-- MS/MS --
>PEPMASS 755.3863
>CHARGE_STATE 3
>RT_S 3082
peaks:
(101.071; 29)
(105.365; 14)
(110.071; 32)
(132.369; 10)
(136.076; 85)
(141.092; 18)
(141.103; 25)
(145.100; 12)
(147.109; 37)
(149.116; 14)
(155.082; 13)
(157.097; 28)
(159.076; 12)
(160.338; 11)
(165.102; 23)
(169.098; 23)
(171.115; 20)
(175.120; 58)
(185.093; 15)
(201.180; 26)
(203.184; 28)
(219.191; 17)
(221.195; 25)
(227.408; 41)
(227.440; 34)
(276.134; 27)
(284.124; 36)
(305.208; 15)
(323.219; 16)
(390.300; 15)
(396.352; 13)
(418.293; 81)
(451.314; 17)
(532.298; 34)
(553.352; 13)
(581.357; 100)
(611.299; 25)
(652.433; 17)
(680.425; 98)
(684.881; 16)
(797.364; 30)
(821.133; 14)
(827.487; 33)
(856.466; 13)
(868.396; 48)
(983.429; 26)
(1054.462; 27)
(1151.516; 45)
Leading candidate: [+304.2054]-LYVFQASPADAGEYVC[+71.0371]R
Posterior probability: 40%
Alternative assignments: n/a
Assignments: 101.071 imm Q; 136.076 imm Y; 141.103 internal PA-CO; 157.097 internal SP-CO; 159.076 internal AS; 169.098 internal PA; 175.120 y1; 185.093 internal SP; 276.134 internal FQ; 284.124 internal PAD; 390.300 a1; 418.293 b1; 581.357 b2; 611.299 y4; 652.433 a3; 680.425 b3; 797.364 y6; 827.487 b4; 868.396 y7; 983.429 y8; 1054.462 y9; 1151.516 y10

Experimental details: The analysed material came from Capra hircus. Conditions of this sample: strain: Anhui white goat; material: ovary; itraq mix: prepubertal and pubertal ovaries. Proteins were subjected to digestion with trypsin. Mass spectrometer: Q Exactive HF.